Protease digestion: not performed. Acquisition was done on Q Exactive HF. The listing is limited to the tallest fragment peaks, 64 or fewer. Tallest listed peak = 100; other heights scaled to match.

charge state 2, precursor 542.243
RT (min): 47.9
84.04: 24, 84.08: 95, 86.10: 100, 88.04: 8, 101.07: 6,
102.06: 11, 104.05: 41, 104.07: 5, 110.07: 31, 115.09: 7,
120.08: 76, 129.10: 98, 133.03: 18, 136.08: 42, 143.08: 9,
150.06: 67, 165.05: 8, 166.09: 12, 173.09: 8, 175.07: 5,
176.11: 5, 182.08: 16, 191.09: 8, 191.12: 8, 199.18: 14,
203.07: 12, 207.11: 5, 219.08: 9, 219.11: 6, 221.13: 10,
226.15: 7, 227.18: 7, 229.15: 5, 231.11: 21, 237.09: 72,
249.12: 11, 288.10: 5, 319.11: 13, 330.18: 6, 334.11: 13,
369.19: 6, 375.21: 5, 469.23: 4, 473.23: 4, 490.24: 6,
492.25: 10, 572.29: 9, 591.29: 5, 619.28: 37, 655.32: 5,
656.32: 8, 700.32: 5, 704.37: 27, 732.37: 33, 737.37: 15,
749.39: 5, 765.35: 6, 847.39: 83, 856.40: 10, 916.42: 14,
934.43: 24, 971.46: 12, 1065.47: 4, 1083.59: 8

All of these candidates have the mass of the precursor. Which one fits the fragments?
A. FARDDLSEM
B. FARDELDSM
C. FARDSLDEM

(B)

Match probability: 0.99
Peaks accounted for: 84.04 -> imm E-H2O, 86.10 -> imm L/I, 88.04 -> imm D, 102.06 -> imm E, 104.05 -> imm M, 120.08 -> imm F, 150.06 -> y(1), 175.07 -> int. DS-CO, 191.12 -> a(2), 203.07 -> int. DS, 219.08 -> y(2)-H2O, 219.11 -> b(2), 237.09 -> y(2), 334.11 -> y(3)-H2O, 375.21 -> b(3), 490.24 -> b(4), 591.29 -> a(5), 619.28 -> b(5), 704.37 -> a(6), 732.37 -> b(6), 847.39 -> b(7), 916.42 -> b(8)-H2O, 934.43 -> b(8)